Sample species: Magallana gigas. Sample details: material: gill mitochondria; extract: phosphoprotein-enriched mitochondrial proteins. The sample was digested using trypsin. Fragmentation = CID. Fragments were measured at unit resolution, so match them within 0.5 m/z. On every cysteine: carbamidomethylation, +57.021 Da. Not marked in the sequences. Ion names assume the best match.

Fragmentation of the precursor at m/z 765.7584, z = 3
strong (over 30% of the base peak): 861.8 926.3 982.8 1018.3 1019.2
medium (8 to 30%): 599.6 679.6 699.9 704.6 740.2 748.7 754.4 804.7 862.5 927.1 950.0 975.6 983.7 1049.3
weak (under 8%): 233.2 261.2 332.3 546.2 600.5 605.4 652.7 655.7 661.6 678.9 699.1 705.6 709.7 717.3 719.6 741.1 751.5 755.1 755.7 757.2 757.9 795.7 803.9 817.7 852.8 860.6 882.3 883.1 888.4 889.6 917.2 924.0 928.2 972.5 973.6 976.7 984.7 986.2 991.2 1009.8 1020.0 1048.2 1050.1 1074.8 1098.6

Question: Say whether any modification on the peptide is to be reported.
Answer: Negative.

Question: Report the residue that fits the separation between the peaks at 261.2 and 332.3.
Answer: Observed 71.1, residue mass 71.0, matched to alanine (A).

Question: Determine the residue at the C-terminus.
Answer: It is lysine (K).

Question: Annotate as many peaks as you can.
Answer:
y9 972.5
y11^2+ +PK 599.6
y13^2+ +PI 704.6
y14^2+ +A 740.2
y16^2+ +DQ 861.8
y17^2+ +E 926.3
y18^2+ +L 982.8
y19^2+ +A 1018.3
b2 +FL 261.2
b3 +A 332.3
b8 888.4
b10 +PI 1098.6
a2 233.2

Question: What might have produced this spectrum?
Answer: FLALEDQAPIPKPLTDSAQLK, confident